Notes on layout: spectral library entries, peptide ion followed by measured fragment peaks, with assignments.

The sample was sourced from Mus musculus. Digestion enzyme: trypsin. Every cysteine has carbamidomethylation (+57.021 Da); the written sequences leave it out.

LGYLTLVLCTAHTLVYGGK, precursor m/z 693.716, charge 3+
m=102.056 h=4 / m=110.072 h=5 imm(H) / m=120.081 h=24 / m=129.102 h=17 y1-H2O / m=130.087 h=4 y1-NH3 / m=136.076 h=100 imm(Y) / m=143.117 h=5 a2 / m=147.113 h=7 y1 / m=159.091 h=6 / m=171.113 h=8 b2 /
m=175.119 h=6 / m=185.165 h=7 internal-LV-CO / m=187.144 h=12 internal-LT-CO / m=193.097 h=4 internal-GY-CO / m=197.128 h=6 internal-LT-H2O / m=199.180 h=3 / m=201.123 h=3 / m=204.135 h=6 y2 / m=213.160 h=7 internal-LV / m=215.139 h=22 internal-LT /
m=221.092 h=4 internal-GY / m=249.160 h=10 internal-YL-CO / m=261.156 h=15 y3 / m=267.150 h=5 / m=277.157 h=4 internal-YL / m=289.154 h=4 / m=310.212 h=7 / m=314.207 h=10 internal-TLV / m=334.176 h=28 b3 / m=342.130 h=4 /
m=360.194 h=4 / m=404.226 h=3 / m=417.212 h=6 / m=419.267 h=5 / m=424.220 h=17 y4 / m=427.292 h=3 internal-LTLV / m=435.225 h=3 internal-GYLT / m=517.315 h=4 / m=523.286 h=6 y5 / m=530.298 h=6 b5-H2O /
m=603.802 h=9 y11^2+ / m=636.372 h=4 y6 / m=646.354 h=7 / m=660.342 h=17 y12^2+ / m=661.334 h=3 / m=684.318 h=3 / m=709.876 h=11 y13^2+ / m=737.422 h=9 y7 / m=757.390 h=3 / m=766.423 h=8 y14^2+ /
m=774.411 h=14 / m=783.383 h=3 / m=816.941 h=12 y15^2+ / m=873.493 h=4 y16^2+ / m=874.479 h=13 y8 / m=887.495 h=4 / m=896.459 h=5 / m=899.404 h=3 / m=945.515 h=6 y9 / m=1046.563 h=11 y10 /
m=1206.594 h=16 y11 / m=1209.661 h=3 / m=1319.680 h=15 y12 / m=1418.736 h=6 y13
Estimated probability: 0.99

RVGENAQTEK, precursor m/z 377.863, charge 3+
m=101.071 h=11 imm(Q) / m=102.055 h=36 imm(E) / m=110.071 h=25 / m=112.087 h=12 imm(R-NH3) / m=113.071 h=7 / m=114.594 h=14 / m=129.102 h=68 y1-H2O / m=130.086 h=35 y1-NH3 / m=141.066 h=8 / m=147.113 h=74 y1 /
m=157.108 h=8 / m=159.076 h=6 internal-GE-CO / m=175.118 h=14 / m=185.092 h=6 / m=186.087 h=6 internal-NA / m=187.071 h=13 internal-GE / m=200.101 h=6 internal-AQ / m=203.102 h=11 internal-TE-CO / m=209.102 h=6 / m=211.154 h=5 /
m=212.103 h=6 / m=213.086 h=6 internal-TE-H2O / m=226.081 h=8 / m=228.181 h=16 a2 / m=231.098 h=9 internal-TE / m=240.133 h=12 / m=252.096 h=9 / m=256.176 h=47 b2 / m=258.144 h=21 y2-H2O / m=276.154 h=20 y2 /
m=282.194 h=7 / m=282.647 h=17 / m=283.104 h=8 / m=286.207 h=5 / m=291.651 h=8 / m=293.951 h=13 / m=304.159 h=15 / m=309.117 h=14 / m=313.197 h=70 b3 / m=339.212 h=7 /
m=343.211 h=6 / m=345.167 h=6 / m=349.672 h=7 / m=359.887 h=6 / m=394.188 h=18 / m=414.245 h=23 a4 / m=425.208 h=9 b4-NH3 / m=428.870 h=5 / m=442.240 h=100 b4 / m=470.223 h=17 /
m=487.248 h=19 y4-H2O / m=488.234 h=66 y9^2+ / m=505.258 h=15 y4 / m=528.292 h=11 / m=538.274 h=7 b5-H2O / m=539.257 h=17 b5-NH3 / m=556.283 h=95 b5 / m=557.280 h=22 / m=576.298 h=15 y5 / m=599.329 h=9 a6 /
m=609.308 h=6 b6-H2O / m=610.295 h=6 b6-NH3 / m=627.319 h=44 b6 / m=656.283 h=7
Estimated probability: 0.99

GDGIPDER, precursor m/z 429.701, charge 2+
m=101.071 h=13 / m=102.055 h=19 imm(E) / m=110.072 h=21 / m=112.076 h=9 / m=112.087 h=6 imm(R-NH3) / m=115.087 h=13 / m=120.081 h=34 / m=127.050 h=9 / m=128.107 h=7 / m=129.065 h=10 /
m=129.102 h=93 / m=130.086 h=24 / m=136.076 h=44 / m=143.118 h=24 / m=147.113 h=43 / m=155.081 h=10 / m=158.092 h=10 y1-NH3 / m=162.090 h=7 / m=171.113 h=8 / m=173.056 h=15 b2 /
m=173.128 h=72 / m=175.119 h=54 y1 / m=181.096 h=6 / m=183.113 h=7 / m=185.056 h=10 / m=197.128 h=32 / m=201.123 h=18 / m=207.113 h=89 / m=215.139 h=14 / m=225.123 h=10 /
m=230.077 h=30 b3 / m=235.106 h=8 / m=240.133 h=14 / m=257.161 h=7 / m=258.144 h=16 / m=258.624 h=11 y4^2+ / m=272.170 h=9 / m=275.171 h=8 / m=279.144 h=8 / m=292.129 h=9 /
m=297.155 h=57 / m=301.128 h=7 / m=304.161 h=97 y2 / m=315.165 h=21 y5^2+ / m=329.199 h=9 / m=333.176 h=21 / m=335.148 h=13 / m=359.028 h=11 / m=360.028 h=33 / m=387.161 h=21 /
m=444.206 h=7 / m=499.216 h=7 y4-NH3 / m=502.299 h=8 / m=516.241 h=100 y4 / m=586.360 h=8 / m=616.379 h=7 / m=617.321 h=12 / m=618.357 h=7 / m=624.297 h=48 / m=657.393 h=9 /
m=658.390 h=26 / m=660.369 h=9 / m=686.343 h=10 y6 / m=770.429 h=7
Estimated probability: 0.95

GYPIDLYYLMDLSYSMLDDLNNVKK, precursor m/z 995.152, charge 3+
m=104.053 h=11 imm(M) / m=129.102 h=14 y1-H2O / m=136.076 h=95 imm(Y) / m=147.113 h=10 y1 / m=183.149 h=82 internal-PI-CO / m=193.097 h=73 a2 / m=201.123 h=9 internal-LS / m=211.144 h=24 internal-PI / m=221.093 h=12 b2 / m=229.117 h=11 internal-ID /
m=247.073 h=9 internal-MD / m=249.159 h=11 internal-LY-CO / m=275.208 h=18 y2 / m=277.154 h=16 internal-LY / m=298.138 h=6 / m=299.139 h=10 internal-YY-CO / m=318.145 h=21 b3 / m=326.171 h=100 internal-PID / m=327.133 h=10 internal-YY / m=360.158 h=14 internal-LMD /
m=374.274 h=6 y3 / m=392.181 h=24 internal-DLY / m=411.261 h=15 / m=439.255 h=31 internal-PIDL / m=440.209 h=13 / m=488.317 h=6 y4 / m=489.234 h=7 internal-YPID / m=523.220 h=11 internal-YLMD / m=555.243 h=18 internal-DLYY / m=574.323 h=12 /
m=602.323 h=21 / m=603.316 h=8 / m=668.327 h=13 / m=715.445 h=20 y6 / m=720.362 h=7 y12^2+ / m=737.379 h=7 / m=765.380 h=22 internal-PIDLYY / m=830.473 h=23 y7 / m=878.460 h=19 / m=943.458 h=9 y16^2+ /
m=945.499 h=35 y8 / m=999.994 h=6 y17^2+ / m=1000.495 h=11 y17^2+ 13C / m=1009.492 h=6 / m=1058.582 h=29 y9 / m=1081.519 h=7 y18^2+ / m=1082.029 h=16 y18^2+ 13C / m=1124.533 h=12 / m=1163.561 h=18 / m=1189.623 h=19 y10 /
m=1220.099 h=6 / m=1276.652 h=40 y11 / m=1277.644 h=44 / m=1278.130 h=8 / m=1382.673 h=6 / m=1439.725 h=20 y12 / m=1440.720 h=23 y12 13C / m=1526.758 h=22 y13 / m=1527.754 h=32 y13 13C / m=1639.817 h=7 y14 /
m=1640.828 h=9 y14 13C / m=1754.872 h=9 y15 / m=1755.867 h=14 y15 13C / m=1886.907 h=11
Estimated probability: 0.99

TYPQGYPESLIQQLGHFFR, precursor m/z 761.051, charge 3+
m=101.071 h=18 imm(Q) / m=102.055 h=5 imm(E) / m=110.072 h=8 imm(H) / m=115.087 h=18 / m=120.081 h=35 imm(F) / m=129.102 h=11 / m=136.076 h=37 imm(Y) / m=175.119 h=26 y1 / m=186.086 h=6 internal-QG / m=193.097 h=7 /
m=198.124 h=14 internal-PQ-CO / m=199.179 h=6 / m=201.123 h=8 internal-SL / m=226.118 h=50 internal-PQ / m=227.102 h=14 internal-PE / m=235.106 h=6 / m=237.123 h=100 a2 / m=242.149 h=9 internal-IQ / m=265.118 h=14 b2 / m=283.140 h=30 internal-PQG /
m=303.659 h=6 y4^2+ / m=314.134 h=9 internal-PES / m=322.188 h=10 y2 / m=349.147 h=5 internal-QGY / m=356.160 h=6 / m=418.208 h=36 / m=427.220 h=11 internal-PESL / m=430.285 h=6 / m=446.203 h=31 internal-YPQG / m=449.205 h=7 /
m=460.751 h=15 / m=469.257 h=17 y3 / m=507.764 h=6 / m=508.263 h=8 y8-NH3^2+ / m=545.313 h=6 / m=606.313 h=11 y4 / m=663.336 h=50 y5 / m=667.346 h=7 / m=672.295 h=7 internal-PQGYPE / m=673.014 h=23 y17^3+ /
m=673.678 h=7 / m=673.869 h=6 / m=741.315 h=8 / m=746.366 h=6 / m=752.387 h=5 / m=759.325 h=12 / m=776.419 h=30 y6 / m=777.912 h=7 y13-NH3^2+ / m=786.419 h=69 y13^2+ / m=854.395 h=6 /
m=872.414 h=16 / m=887.451 h=8 y7-NH3 / m=896.461 h=25 y15^2+ / m=904.478 h=33 y7 / m=951.982 h=9 y16-NH3^2+ / m=960.477 h=6 / m=985.485 h=8 / m=1009.019 h=17 y17^2+ / m=1015.513 h=13 y8-NH3 / m=1032.535 h=45 y8 /
m=1145.618 h=23 y9 / m=1258.697 h=7 y10 / m=1345.735 h=9 y11 / m=1571.836 h=26 y13
Estimated probability: 0.99